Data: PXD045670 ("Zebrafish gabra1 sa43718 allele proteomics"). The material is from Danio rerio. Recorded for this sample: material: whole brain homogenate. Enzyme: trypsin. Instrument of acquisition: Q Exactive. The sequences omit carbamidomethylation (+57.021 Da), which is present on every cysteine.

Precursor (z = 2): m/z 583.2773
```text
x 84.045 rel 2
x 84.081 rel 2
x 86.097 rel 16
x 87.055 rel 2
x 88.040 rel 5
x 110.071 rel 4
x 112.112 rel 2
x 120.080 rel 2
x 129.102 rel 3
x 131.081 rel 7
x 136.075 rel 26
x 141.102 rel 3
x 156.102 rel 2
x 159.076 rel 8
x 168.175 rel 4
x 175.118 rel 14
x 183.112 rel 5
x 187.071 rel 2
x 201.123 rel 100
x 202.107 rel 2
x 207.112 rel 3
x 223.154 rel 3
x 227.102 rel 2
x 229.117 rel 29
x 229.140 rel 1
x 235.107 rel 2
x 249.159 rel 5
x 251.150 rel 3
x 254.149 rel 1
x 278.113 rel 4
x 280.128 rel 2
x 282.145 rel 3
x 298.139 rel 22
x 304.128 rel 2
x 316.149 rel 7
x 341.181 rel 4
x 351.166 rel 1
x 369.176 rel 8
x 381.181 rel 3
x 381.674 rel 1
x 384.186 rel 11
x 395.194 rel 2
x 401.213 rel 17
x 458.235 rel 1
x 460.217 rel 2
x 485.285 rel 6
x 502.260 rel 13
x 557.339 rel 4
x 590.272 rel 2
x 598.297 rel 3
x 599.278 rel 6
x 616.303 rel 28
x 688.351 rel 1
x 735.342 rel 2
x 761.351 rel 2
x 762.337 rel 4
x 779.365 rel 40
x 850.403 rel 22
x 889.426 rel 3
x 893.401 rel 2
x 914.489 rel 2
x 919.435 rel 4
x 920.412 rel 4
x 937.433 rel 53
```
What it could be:
  DLSAYNTPER (confident)
Mods: none | Calculated monoisotopic mass: 1164.5411 Da | Matched intensity: 85% | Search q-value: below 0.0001 | Protein match: Apolipoprotein Bb, tandem duplicate 1 isoform X1 (apobb.1, A0A8M2B7H0) | Protein positions: 1881-1890 | Observed mass: 1164.540 Da | Stretches of unproven order: D1-L2, P8-E9
Peak identities:
ion	m/z
a2+	201.12
y8+	937.43
y6+	779.37
b2+	229.12
y5+	616.30
immonium Y	136.08
y7+	850.40
b3-H2O+	298.14
y3+	401.21
immonium L/I	86.10
y1+	175.12
y4+	502.26
y3-NH3+	384.19
b4-H2O+	369.18
internal SA	159.08
internal SA-CO	131.08
b3+	316.15
y5-NH3+	599.28
a1+	88.04
y8-NH3+	920.41
internal YN	278.11
y6-NH3+	762.34
y5-H2O+	598.30
y6-H2O++	381.18
internal AY-CO	207.11
internal PE	227.10
immonium N	87.06
y6-H2O+	761.35
immonium E-H2O	84.05
y8-H2O++	460.22
internal AY	235.11
y6-NH3++	381.67